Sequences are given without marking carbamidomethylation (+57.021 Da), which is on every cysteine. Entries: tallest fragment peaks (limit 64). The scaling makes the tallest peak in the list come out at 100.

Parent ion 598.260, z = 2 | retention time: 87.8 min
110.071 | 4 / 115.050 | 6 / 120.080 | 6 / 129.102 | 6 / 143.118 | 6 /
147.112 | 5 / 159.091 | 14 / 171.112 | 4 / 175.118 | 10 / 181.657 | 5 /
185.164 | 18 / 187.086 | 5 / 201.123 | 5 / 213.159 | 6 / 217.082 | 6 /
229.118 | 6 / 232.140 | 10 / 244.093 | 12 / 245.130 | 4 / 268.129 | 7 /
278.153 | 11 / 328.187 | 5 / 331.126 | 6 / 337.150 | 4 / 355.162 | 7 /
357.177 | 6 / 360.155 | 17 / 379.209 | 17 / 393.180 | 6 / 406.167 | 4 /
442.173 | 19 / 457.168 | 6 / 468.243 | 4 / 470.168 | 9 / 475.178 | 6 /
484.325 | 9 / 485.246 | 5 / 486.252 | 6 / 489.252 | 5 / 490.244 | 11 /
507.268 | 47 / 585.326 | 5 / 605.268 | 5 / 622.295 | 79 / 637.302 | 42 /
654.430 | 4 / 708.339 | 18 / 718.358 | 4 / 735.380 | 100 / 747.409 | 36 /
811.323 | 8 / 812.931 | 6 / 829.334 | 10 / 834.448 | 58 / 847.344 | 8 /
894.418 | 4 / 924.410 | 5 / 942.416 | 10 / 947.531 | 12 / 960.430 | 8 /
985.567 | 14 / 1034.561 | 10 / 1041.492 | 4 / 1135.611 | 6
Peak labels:
120.080 imm(F)
129.102 y1-H2O
147.112 y1
159.091 imm(W)
278.153 y2
393.180 y3
470.168 b4-H2O
637.302 y5
708.339 y6
894.418 y7
Best hit: EGDWAPFDMK
Certainty: probable, 90%
Molecular formula: C54H74N12O17S | Calculated mass: 1194.5016 Da | Explained intensity: 15% | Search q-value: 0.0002 | Protein's organism: Mycobacterium tuberculosis | Neutral mass: 1194.505 Da | Order taken from the database: E1-D3, P6-F7
Looks chimeric with: GGESGSPSTSLVLDQFGR (3+), giving b2 115.050, y1 175.118, y2 232.140, b3 244.093, b4 331.126, y3 379.209, b6 475.178, y4 507.268, y5 622.295, y6 735.380, y7 834.448, b10 847.344, y8 947.531, b11 960.430, y9 1034.561, y10 1135.611

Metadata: Source species: Mycobacterium tuberculosis H37Rv. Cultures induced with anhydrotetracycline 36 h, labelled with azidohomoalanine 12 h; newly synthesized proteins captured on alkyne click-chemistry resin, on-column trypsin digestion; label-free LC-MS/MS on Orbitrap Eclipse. Enzyme used for proteolysis: trypsin. The spectra were recorded on Orbitrap Eclipse.